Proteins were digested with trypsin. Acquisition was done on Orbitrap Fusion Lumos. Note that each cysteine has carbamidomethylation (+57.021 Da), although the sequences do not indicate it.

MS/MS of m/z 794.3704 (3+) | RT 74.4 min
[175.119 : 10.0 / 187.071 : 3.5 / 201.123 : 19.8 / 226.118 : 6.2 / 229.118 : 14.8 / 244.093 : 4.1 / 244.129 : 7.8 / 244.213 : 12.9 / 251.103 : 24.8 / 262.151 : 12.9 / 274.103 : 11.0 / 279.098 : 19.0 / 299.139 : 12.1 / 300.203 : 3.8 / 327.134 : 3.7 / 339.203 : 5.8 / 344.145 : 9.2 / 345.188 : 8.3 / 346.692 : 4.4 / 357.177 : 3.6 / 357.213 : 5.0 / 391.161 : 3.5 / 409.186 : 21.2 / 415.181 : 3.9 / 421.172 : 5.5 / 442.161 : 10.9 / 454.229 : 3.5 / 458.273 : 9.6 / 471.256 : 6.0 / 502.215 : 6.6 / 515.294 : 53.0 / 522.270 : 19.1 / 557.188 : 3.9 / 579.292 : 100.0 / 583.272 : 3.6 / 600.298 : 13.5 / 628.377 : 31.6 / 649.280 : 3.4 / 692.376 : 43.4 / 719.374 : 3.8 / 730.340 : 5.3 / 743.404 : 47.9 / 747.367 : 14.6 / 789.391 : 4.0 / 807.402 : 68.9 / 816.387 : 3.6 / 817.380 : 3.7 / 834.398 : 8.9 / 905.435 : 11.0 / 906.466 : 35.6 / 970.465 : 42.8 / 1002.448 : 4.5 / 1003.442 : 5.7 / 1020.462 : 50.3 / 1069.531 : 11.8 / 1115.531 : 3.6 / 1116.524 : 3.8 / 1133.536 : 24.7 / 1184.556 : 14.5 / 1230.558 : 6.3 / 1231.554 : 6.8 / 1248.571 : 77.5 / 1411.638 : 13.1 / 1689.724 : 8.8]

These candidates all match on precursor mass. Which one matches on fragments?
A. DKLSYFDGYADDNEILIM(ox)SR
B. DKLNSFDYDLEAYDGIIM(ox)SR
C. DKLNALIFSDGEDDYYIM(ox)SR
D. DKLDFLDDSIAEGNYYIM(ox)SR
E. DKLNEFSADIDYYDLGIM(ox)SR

DKLNEFSADIDYYDLGIM(ox)SR, candidate E. The b and y ions that match come to 7 for A, 14 for B, 9 for C, 7 for D and 20 for E.

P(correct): 99%
Labelled peaks: 175.119 [y1], 187.071 [internal AD], 201.123 [internal DI-CO], 226.118 [b2-H2O], 229.118 [internal DI], 244.093 [internal NE], 244.129 [b2], 251.103 [internal DY-CO], 262.151 [y2], 274.103 [internal SAD], 279.098 [internal DY], 299.139 [internal YY-CO], 327.134 [internal YY], 339.203 [b3-H2O], 344.145 [internal DID], 345.188 [y3-CH4SO], 346.692 [y6^2+], 357.177 [internal LNE], 357.213 [b3], 391.161 [internal NEF], 409.186 [y3], 415.181 [internal ADID], 421.172 [internal FSAD], 442.161 [internal DYY], 454.229 [b4-NH3], 458.273 [y4-CH4SO], 471.256 [b4], 515.294 [y5-CH4SO], 522.270 [y4], 557.188 [internal DYYD], 579.292 [y5], 583.272 [b5-NH3], 600.298 [b5], 628.377 [y6-CH4SO], 692.376 [y6], 719.374 [a6], 730.340 [b6-NH3], 743.404 [y7-CH4SO], 747.367 [b6], 789.391 [y7-H2O], 807.402 [y7], 816.387 [b7-H2O], 817.380 [b7-NH3], 834.398 [b7], 905.435 [b8], 906.466 [y8-CH4SO], 970.465 [y8], 1002.448 [b9-H2O], 1003.442 [b9-NH3], 1020.462 [b9], 1069.531 [y9-CH4SO], 1115.531 [b10-H2O], 1116.524 [b10-NH3], 1184.556 [y10-CH4SO], 1230.558 [b11-H2O], 1231.554 [b11-NH3], 1248.571 [b11], 1411.638 [b12], 1689.724 [b14]